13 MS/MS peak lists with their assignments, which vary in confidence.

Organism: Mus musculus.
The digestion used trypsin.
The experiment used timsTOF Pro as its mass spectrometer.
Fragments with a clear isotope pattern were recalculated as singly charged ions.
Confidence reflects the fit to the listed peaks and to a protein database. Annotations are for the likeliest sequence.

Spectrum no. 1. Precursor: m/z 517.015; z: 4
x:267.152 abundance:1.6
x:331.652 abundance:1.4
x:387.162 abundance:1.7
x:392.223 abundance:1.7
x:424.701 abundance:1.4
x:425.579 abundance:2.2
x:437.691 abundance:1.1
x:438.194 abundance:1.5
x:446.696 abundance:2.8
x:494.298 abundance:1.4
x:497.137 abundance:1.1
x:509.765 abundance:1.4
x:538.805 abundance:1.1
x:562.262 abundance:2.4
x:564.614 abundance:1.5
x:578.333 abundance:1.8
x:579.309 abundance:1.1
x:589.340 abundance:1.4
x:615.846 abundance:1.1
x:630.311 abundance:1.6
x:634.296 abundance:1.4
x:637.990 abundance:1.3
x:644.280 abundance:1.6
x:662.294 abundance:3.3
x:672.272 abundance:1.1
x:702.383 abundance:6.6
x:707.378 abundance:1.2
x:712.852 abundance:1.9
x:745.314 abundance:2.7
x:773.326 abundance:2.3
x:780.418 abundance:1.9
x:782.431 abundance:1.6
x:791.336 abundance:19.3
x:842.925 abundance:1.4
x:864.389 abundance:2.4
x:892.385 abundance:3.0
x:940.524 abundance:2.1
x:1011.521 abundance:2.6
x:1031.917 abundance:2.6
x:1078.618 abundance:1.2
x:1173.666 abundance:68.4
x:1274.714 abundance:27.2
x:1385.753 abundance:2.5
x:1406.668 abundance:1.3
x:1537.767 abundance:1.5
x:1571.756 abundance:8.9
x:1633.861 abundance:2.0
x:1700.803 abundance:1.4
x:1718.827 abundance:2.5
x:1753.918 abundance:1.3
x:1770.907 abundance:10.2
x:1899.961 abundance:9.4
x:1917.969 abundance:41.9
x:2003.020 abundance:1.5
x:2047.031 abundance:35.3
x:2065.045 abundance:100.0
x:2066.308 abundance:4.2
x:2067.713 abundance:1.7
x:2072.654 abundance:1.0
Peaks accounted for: [(494.298, "y4"), (538.805, "y8(2+)"), (1173.666, "y9"), (1274.714, "y10"), (425.579, "y10(3+)"), (702.383, "y11(2+)"), (1633.861, "y13"), (1770.907, "y14"), (1917.969, "y15"), (662.294, "b5"), (331.652, "b5(2+)"), (791.336, "b6"), (892.385, "b7"), (446.696, "b7(2+)"), (1571.756, "b12"), (1718.827, "b13"), (578.333, "y9-H2O(2+)"), (1385.753, "y11-H2O"), (1899.961, "y15-H2O"), (644.280, "b5-H2O"), (773.326, "b6-H2O"), (387.162, "b6-H2O(2+)"), (437.691, "b7-H2O(2+)"), (1700.803, "b13-H2O"), (267.152, "a2"), (634.296, "a5"), (864.389, "a7"), (2065.045, "parent")]
Call: FFHETETPRPK(hib)DFLSK
Chance of being right: 0.85
Species: Mus musculus
Measured neutral mass: 2064.031 Da

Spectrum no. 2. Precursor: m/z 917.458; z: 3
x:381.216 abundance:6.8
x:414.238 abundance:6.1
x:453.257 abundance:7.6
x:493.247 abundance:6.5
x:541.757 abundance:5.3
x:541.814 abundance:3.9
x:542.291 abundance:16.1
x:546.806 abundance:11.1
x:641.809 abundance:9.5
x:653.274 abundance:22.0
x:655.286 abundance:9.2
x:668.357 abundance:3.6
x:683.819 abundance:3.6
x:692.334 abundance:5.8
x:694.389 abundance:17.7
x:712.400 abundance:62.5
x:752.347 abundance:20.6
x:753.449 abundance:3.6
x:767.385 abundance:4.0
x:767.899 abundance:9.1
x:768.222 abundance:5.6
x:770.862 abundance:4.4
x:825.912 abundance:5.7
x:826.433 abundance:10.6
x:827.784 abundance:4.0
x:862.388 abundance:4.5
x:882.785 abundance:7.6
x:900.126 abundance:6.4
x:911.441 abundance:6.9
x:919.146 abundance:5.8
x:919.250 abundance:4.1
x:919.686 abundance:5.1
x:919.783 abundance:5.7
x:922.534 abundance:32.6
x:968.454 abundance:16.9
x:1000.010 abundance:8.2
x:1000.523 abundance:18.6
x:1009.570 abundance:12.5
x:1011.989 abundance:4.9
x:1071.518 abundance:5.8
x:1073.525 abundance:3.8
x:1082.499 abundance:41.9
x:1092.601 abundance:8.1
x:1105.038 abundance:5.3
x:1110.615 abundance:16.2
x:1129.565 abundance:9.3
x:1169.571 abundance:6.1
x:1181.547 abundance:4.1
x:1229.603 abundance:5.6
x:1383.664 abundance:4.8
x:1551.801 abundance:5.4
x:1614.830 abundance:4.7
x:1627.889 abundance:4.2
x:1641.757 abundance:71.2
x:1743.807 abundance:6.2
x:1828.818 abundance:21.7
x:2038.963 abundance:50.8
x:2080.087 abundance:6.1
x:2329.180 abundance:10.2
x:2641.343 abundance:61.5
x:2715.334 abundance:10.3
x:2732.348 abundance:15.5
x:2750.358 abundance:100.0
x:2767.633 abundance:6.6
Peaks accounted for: [(968.454, "y8"), (1082.499, "y9"), (541.757, "y9(2+)"), (641.809, "y11(2+)"), (1383.664, "y12"), (692.334, "y12(2+)"), (1828.818, "y16"), (2038.963, "y18"), (1105.038, "y20(2+)"), (414.238, "b4"), (542.291, "b6"), (712.400, "b8"), (922.534, "b10"), (1009.570, "b11"), (1110.615, "b12"), (683.819, "y12-NH3(2+)"), (862.388, "y15-H2O(2+)"), (694.389, "b8-H2O"), (1092.601, "b12-H2O"), (1551.801, "b16-H2O"), (2750.358, "parent")]
Call: QATLGAGLPISTPC(cam)TTVNKVC(cam)ASGM(ox)K(lac)
Chance of being right: 0.25
Other candidates: QATLGAGLPISTPC(cam)TTVNK(lac)VC(cam)ASGM(ox)K 0.15
Too few site-determining ions to place the modification firmly.
Measured neutral mass: 2749.352 Da

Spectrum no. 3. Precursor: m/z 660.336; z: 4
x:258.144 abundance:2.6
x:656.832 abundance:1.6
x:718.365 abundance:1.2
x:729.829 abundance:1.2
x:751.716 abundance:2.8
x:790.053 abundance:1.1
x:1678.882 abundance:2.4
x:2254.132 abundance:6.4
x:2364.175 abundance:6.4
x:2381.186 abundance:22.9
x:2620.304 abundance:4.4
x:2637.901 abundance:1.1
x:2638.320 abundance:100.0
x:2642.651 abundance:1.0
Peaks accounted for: [(1678.882, "y14"), (751.716, "y19(3+)"), (2381.186, "y20"), (258.144, "b2"), (2364.175, "b20"), (2638.320, "parent")]
Call: GK(lac)QTMQVDEHARPQTTLEQLQK
Chance of being right: 0.35
Measured neutral mass: 2637.315 Da

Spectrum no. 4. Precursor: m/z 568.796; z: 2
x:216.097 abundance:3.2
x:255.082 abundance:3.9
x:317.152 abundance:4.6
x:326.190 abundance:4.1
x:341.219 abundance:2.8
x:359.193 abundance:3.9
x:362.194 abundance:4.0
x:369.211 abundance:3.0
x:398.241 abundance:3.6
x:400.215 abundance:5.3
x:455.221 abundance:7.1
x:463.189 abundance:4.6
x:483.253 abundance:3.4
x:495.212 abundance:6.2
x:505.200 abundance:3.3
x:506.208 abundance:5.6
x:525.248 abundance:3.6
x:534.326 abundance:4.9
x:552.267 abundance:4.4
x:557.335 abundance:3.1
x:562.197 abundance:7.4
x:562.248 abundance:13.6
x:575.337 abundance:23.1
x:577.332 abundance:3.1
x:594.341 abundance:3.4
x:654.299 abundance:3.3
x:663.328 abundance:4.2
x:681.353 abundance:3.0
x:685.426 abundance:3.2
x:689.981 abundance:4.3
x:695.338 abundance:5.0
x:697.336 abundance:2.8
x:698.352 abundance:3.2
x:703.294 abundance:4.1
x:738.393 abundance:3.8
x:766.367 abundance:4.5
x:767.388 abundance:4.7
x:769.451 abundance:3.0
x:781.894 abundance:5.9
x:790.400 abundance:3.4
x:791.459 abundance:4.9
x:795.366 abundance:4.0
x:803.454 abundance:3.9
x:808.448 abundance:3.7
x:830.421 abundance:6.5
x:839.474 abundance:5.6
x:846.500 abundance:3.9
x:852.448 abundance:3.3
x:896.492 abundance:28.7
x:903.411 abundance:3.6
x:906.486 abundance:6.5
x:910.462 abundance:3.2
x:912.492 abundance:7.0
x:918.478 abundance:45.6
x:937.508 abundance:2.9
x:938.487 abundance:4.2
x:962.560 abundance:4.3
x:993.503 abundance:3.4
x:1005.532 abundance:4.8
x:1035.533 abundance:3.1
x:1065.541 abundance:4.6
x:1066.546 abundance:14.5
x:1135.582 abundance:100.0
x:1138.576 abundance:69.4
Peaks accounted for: [(575.337, "y4"), (803.454, "y6"), (918.478, "y7"), (1065.541, "y8"), (463.189, "b4"), (562.248, "b5"), (557.335, "y4-H2O")]
Call: AFDEVK(hib)VDK
Chance of being right: 0.45
Other candidates: AFDEVKVDK(hib) 0.45
Too few site-determining ions to place the modification firmly.
Species: Mus musculus
Measured neutral mass: 1135.577 Da

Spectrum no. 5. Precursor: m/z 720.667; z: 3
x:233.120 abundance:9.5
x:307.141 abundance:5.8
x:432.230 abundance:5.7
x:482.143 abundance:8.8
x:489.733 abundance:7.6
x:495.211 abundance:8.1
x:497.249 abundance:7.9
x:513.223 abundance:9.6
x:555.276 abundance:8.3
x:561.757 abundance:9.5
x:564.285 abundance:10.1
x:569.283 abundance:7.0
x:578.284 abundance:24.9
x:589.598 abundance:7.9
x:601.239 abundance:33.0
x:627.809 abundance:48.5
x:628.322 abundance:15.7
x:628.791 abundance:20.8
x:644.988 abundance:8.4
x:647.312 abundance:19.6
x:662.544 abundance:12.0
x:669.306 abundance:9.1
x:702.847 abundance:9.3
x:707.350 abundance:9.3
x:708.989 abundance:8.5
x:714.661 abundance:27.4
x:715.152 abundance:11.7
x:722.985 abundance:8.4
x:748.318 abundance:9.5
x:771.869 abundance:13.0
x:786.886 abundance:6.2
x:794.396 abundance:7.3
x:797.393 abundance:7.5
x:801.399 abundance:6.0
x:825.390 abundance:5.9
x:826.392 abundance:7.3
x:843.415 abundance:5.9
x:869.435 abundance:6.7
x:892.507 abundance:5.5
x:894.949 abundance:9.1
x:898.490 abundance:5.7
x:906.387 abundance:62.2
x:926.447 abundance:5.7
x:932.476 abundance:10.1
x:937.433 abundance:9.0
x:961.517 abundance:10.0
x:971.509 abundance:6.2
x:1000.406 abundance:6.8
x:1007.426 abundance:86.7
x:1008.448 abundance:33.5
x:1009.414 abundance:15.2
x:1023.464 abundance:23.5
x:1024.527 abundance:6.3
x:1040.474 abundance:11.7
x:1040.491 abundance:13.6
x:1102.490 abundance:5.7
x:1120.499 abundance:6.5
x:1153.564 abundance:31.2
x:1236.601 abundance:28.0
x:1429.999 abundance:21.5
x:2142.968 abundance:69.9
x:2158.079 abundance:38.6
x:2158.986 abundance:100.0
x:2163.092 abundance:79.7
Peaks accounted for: [(307.141, "y2"), (601.239, "y4"), (748.318, "y5"), (906.387, "y7"), (1007.426, "y8"), (1120.499, "y9"), (825.390, "b7"), (926.447, "b8"), (1040.474, "b9"), (1153.564, "b10"), (627.809, "b11(2+)"), (495.211, "y8-H2O(2+)"), (1102.490, "y9-H2O"), (1023.464, "b9-NH3"), (1236.601, "b11-H2O"), (647.312, "b12-H2O(2+)"), (771.869, "b14-NH3(2+)"), (797.393, "a7"), (714.661, "parent-H2O(3+)")]
Call: GW(diox)HAVIETNLTGTFYMC(cam)K
Chance of being right: 0.35
Measured neutral mass: 2158.979 Da

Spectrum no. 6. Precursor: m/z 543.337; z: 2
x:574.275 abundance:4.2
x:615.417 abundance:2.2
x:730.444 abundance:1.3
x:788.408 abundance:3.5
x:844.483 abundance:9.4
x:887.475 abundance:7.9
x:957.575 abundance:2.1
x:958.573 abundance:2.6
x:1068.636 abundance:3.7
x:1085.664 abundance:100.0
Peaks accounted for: [(615.417, "y4"), (730.444, "y5"), (844.483, "y6"), (957.575, "y7"), (1085.664, "parent")]
Call: KLNDLIK(hib)R
Chance of being right: 0.40
Measured neutral mass: 1084.659 Da

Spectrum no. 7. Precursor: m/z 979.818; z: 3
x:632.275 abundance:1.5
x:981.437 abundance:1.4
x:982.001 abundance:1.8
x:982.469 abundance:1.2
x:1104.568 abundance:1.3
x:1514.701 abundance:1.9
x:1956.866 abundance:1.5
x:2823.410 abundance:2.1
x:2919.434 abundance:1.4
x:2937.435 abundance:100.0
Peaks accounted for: [(632.275, "b5"), (982.469, "y16-NH3(2+)"), (982.001, "b16-NH3(2+)"), (2937.435, "parent")]
Call: DHLHEVLLC(cam)SDLVK(hib)AYQHC(cam)VSTAR
Chance of being right: 0.30
Measured neutral mass: 2936.432 Da

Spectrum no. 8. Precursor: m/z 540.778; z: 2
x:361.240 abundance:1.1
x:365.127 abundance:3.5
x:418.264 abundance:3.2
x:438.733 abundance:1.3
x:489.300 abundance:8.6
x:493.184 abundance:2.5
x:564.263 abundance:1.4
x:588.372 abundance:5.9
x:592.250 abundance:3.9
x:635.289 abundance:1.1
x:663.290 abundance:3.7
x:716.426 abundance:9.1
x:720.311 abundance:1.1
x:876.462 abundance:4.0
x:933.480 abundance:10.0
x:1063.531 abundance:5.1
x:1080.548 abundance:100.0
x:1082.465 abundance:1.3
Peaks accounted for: [(361.240, "y2"), (418.264, "y3"), (489.300, "y4"), (588.372, "y5"), (716.426, "y6"), (876.462, "y7"), (438.733, "y7(2+)"), (933.480, "y8"), (365.127, "b3"), (493.184, "b4"), (592.250, "b5"), (663.290, "b6"), (720.311, "b7"), (1080.548, "parent")]
Call: FGC(cam)QVAGK(hib)K
Chance of being right: 0.90
Species: Mus musculus
Measured neutral mass: 1079.541 Da

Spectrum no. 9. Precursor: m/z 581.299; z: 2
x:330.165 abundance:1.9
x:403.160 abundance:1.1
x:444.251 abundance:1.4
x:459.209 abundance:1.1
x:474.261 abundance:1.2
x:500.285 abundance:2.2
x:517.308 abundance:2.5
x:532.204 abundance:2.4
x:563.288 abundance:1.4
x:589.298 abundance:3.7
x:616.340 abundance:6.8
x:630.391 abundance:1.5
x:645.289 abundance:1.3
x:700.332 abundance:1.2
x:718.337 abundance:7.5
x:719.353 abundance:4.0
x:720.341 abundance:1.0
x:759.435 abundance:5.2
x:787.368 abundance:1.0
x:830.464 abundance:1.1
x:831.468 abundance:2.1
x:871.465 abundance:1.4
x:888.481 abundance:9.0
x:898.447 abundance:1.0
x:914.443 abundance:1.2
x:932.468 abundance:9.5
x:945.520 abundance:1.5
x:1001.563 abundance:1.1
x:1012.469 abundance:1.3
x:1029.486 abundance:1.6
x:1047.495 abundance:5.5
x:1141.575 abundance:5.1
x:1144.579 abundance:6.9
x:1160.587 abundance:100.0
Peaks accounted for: [(517.308, "y3"), (630.391, "y4"), (759.435, "y5"), (888.481, "y6"), (1001.563, "y7"), (403.160, "b3"), (532.204, "b4"), (645.289, "b5"), (500.285, "y3-NH3")]
Call: C(cam)LEELQK(hib)R
Chance of being right: 0.40
Measured neutral mass: 1160.583 Da

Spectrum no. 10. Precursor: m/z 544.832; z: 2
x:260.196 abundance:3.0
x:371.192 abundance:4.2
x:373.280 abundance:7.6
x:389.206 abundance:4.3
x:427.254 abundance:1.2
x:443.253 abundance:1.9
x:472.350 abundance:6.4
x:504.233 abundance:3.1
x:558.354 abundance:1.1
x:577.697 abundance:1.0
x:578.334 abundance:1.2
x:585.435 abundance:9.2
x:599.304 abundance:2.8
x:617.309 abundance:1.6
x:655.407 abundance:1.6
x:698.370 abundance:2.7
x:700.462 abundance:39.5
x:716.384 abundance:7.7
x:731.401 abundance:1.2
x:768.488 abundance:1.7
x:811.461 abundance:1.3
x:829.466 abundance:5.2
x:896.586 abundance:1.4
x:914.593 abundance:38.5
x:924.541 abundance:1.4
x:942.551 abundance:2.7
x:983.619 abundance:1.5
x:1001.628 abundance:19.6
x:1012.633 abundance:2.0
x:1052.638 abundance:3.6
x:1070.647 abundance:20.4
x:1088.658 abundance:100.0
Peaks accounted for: [(260.196, "y2"), (373.280, "y3"), (472.350, "y4"), (585.435, "y5"), (700.462, "y6"), (914.593, "y7"), (1001.628, "y8"), (389.206, "b3"), (504.233, "b4"), (617.309, "b5"), (716.384, "b6"), (829.466, "b7"), (942.551, "b8"), (896.586, "y7-H2O"), (983.619, "y8-H2O"), (371.192, "b3-H2O"), (599.304, "b5-H2O"), (698.370, "b6-H2O"), (811.461, "b7-H2O"), (924.541, "b8-H2O"), (1088.658, "parent"), (443.253, "int(K(hib)DI)")]
Call: SSK(hib)DIVLLK
Chance of being right: 0.90
Species: Mus musculus
Measured neutral mass: 1087.649 Da

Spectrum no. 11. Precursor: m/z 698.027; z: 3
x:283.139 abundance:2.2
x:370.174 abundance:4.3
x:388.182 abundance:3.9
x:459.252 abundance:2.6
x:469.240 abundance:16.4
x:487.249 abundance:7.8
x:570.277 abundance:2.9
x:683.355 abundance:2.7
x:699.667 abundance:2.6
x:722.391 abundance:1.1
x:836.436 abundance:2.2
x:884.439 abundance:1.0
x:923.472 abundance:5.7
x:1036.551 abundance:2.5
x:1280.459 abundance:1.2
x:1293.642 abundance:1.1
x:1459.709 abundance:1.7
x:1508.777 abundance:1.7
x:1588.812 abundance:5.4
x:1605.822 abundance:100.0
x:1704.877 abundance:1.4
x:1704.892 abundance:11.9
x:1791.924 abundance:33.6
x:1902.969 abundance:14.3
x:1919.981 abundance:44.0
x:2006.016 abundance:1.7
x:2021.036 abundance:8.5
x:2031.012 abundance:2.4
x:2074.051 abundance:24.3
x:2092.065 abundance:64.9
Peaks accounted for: [(722.391, "y6"), (836.436, "y7"), (923.472, "y8"), (1036.551, "y9"), (1508.777, "y12"), (1605.822, "y13"), (1704.892, "y14"), (1791.924, "y15"), (1919.981, "y16"), (2021.036, "y17"), (388.182, "b4"), (487.249, "b5"), (1588.812, "y13-NH3"), (1902.969, "y16-NH3"), (283.139, "b3-H2O"), (370.174, "b4-H2O"), (469.240, "b5-H2O"), (2092.065, "parent"), (570.277, "int(PK(hib)EE)")]
Call: ATQSVPK(hib)EEISNNNPHLK
Chance of being right: 0.90
Species: Mus musculus
Measured neutral mass: 2091.059 Da

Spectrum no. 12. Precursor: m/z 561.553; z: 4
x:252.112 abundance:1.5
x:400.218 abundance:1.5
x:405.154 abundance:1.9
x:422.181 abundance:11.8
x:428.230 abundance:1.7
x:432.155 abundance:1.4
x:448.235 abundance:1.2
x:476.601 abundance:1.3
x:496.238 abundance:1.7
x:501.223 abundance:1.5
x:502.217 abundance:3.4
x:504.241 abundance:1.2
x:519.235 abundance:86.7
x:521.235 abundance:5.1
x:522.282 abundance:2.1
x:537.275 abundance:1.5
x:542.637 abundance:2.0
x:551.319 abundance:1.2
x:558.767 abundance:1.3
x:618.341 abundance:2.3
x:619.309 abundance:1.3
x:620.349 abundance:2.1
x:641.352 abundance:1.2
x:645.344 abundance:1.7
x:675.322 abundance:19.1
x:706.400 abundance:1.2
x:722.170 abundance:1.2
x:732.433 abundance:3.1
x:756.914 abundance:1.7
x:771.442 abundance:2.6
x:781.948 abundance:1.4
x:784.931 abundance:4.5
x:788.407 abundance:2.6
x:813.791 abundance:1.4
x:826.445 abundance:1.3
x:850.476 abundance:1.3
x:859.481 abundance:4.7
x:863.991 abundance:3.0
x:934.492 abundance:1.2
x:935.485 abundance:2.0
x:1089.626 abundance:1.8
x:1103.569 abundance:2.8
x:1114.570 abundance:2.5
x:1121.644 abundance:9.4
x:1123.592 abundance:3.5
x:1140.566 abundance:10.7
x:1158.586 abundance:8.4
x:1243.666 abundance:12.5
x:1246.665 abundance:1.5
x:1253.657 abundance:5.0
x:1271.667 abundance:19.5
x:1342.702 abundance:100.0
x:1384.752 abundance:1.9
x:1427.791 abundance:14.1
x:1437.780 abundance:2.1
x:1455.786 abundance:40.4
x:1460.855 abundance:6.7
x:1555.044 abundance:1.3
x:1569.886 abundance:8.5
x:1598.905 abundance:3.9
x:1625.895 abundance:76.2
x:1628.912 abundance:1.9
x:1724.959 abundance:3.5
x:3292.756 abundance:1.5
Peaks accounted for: [(422.181, "y3"), (519.235, "y4"), (675.322, "y6"), (788.407, "y7"), (400.218, "b3"), (537.275, "b4"), (934.492, "b7"), (1158.586, "b9"), (1271.667, "b10"), (1342.702, "b11"), (448.235, "b11(3+)"), (1455.786, "b12"), (784.931, "b13(2+)"), (1625.895, "b14"), (542.637, "b14(3+)"), (1724.959, "b15"), (405.154, "y3-NH3"), (501.223, "y4-H2O"), (502.217, "y4-NH3"), (1140.566, "b9-H2O"), (1253.657, "b10-H2O"), (1437.780, "b12-H2O"), (1243.666, "a10"), (1427.791, "a12")]
Call: ANK(hib)HHFLHSLALLGVPSC(cam)R
Chance of being right: 0.85
Species: Mus musculus
Measured neutral mass: 2242.183 Da

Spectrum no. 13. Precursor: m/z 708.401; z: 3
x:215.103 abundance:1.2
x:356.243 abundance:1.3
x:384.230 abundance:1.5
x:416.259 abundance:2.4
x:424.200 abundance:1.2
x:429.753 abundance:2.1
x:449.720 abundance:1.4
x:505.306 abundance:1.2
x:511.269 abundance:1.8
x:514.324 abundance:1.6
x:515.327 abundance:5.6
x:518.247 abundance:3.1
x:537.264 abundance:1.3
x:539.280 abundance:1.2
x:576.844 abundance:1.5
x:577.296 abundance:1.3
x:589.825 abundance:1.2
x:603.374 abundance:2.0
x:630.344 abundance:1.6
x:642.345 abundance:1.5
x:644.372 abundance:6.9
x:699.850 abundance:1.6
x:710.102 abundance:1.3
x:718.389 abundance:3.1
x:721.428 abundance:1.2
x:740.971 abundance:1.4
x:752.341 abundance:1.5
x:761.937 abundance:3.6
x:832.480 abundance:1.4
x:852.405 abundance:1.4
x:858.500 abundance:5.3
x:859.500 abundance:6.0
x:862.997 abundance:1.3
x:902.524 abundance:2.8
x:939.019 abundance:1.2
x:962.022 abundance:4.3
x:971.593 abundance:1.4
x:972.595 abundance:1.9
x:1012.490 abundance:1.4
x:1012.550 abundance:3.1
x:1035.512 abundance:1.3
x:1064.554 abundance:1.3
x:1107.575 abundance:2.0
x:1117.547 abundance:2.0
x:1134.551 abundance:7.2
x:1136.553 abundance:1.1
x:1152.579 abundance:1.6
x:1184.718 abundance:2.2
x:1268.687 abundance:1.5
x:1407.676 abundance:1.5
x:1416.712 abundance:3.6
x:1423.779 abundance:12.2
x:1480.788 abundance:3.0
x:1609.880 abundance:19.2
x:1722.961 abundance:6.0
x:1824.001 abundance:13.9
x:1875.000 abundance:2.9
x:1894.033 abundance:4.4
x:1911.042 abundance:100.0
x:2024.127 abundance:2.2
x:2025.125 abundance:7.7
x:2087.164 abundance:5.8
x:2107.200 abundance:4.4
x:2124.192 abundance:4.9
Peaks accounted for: [(603.374, "y4"), (718.389, "y5"), (902.524, "y7"), (576.844, "y9(2+)"), (1423.779, "y12"), (761.937, "y13(2+)"), (1609.880, "y14"), (1722.961, "y15"), (1824.001, "y16"), (1911.042, "y17"), (2024.127, "y18"), (1012.550, "y18(2+)"), (514.324, "b5"), (1894.033, "y17-NH3"), (215.103, "int(VD)")]
Call: VISTLSVGVDHLALDEIK(hib)K
Chance of being right: 0.70
Other candidates: VISTLSVGVDHLALDEIKK(hib) 0.15
Too few site-determining ions to place the modification firmly.
Species: Mus musculus
Measured neutral mass: 2122.181 Da